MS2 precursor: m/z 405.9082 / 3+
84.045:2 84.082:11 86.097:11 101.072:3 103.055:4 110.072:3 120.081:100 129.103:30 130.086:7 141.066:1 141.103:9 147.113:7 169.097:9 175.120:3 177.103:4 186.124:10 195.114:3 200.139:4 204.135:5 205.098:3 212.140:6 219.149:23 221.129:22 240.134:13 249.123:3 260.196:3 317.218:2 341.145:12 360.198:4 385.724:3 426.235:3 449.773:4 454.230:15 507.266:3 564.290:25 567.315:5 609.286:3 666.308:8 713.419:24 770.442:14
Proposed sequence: FVAKPD(cam)QLIK, 20%; (cam)-FVAKPDQLIK, 15%
Matched peaks for the leading candidate: imm(Q-NH3) (84.045) | imm(K-NH3) (84.082) | imm(L/I) (86.097) | imm(Q) (101.072) | imm(F) (120.081) | y1-H2O (129.103) | y1-NH3 (130.086) | y1 (147.113) | internal AK (200.139) | a2 (219.149) | y2 (260.196) | y6²⁺ (385.724) | y7²⁺ (449.773) | y6 (770.442)

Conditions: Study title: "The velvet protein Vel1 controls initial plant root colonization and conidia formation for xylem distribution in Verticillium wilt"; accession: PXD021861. The sample material stems from Verticillium dahliae JR2. The protease used was trypsin. Mass spectrometer: Q Exactive HF. These are deconvoluted peaks, so an ion of higher charge, the precursor included, can appear at its 1+ m/z.